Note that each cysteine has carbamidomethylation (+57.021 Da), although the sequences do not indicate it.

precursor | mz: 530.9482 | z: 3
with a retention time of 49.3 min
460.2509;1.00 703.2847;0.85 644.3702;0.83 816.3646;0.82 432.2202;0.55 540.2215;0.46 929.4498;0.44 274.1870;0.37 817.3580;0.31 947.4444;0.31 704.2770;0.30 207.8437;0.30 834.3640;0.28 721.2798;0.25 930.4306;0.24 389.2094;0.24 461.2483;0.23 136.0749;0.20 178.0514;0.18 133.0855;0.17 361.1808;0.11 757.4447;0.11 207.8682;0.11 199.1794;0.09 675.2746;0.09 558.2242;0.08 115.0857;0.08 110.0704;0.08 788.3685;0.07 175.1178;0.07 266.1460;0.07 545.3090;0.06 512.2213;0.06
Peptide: EGSFHYLLIAADRV - near certain
Modified residues: none
Chemical formula: C73H111N19O21
Monoisotopic mass: 1589.8202 Da
Share of listed intensity explained: 68%
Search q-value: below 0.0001
Source protein: Methyltransferase (RAM_16485, A0A9R0NWE2)
Residues: 270-283
Taxon: Amycolatopsis mediterranei
Observed mass: 1589.823 Da
Peak annotations:
110.0704 H immonium
136.0749 Y immonium
266.1460 y5++
274.1870 y2
389.2094 y3
460.2509 y4
540.2215 b5-H2O
558.2242 b5
644.3702 y6
703.2847 b6-H2O
721.2798 b6
757.4447 y7
816.3646 b7-H2O
834.3640 b7
929.4498 b8-H2O
947.4444 b8

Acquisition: Material from Amycolatopsis mediterranei S699 was analysed. Conditions of this sample: material: cells. Enzyme: trypsin. Mass spectrometer used: Q Exactive.